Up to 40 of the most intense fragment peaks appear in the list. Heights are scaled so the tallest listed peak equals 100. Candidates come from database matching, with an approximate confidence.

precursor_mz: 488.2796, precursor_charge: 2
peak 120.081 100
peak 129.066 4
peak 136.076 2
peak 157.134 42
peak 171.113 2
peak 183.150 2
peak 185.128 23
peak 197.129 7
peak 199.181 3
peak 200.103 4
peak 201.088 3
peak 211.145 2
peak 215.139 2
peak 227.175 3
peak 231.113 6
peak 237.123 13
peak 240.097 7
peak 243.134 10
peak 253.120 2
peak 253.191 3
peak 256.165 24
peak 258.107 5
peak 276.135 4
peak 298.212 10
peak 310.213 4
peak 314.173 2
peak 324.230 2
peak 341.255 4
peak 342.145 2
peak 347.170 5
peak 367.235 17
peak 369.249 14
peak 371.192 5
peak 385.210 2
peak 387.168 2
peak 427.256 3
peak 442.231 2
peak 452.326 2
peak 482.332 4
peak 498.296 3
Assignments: 120.081 -> immonium F, 157.134 -> a2, 185.128 -> b2, 199.181 -> internal LL-CO, 215.139 -> internal LE-CO, 227.175 -> internal LL, 237.123 -> y2, 240.097 -> internal EQ-H2O, 243.134 -> internal LE, 256.165 -> b3, 258.107 -> internal EQ, 276.135 -> internal QF, 298.212 -> internal IAL, 341.255 -> a4, 347.170 -> y3-H2O, 369.249 -> b4, 371.192 -> internal LEQ, 427.256 -> internal ALLE, 482.332 -> b5
ID: AIALLEQFA
Confidence in the match: near certain
Molecular formula: C46H74N10O13
Calculated mass: 974.5437 Da
Precursor error: +1.0 ppm
Share of listed intensity explained: 79%
Bonds covered: 5 of 8
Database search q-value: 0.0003
Protein's organism: Mus musculus
Measured neutral mass: 974.545 Da

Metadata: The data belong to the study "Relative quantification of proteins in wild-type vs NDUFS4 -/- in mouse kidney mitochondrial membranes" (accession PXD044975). Organism of origin: Mus musculus. Conditions of this sample: material: kidney mitochondrial membranes; genotype: wild type; health: healthy; time: age 4-5 weeks. Peptides were produced with trypsin as the protease. Fragment spectra were generated by HCD and measured on Q Exactive HF.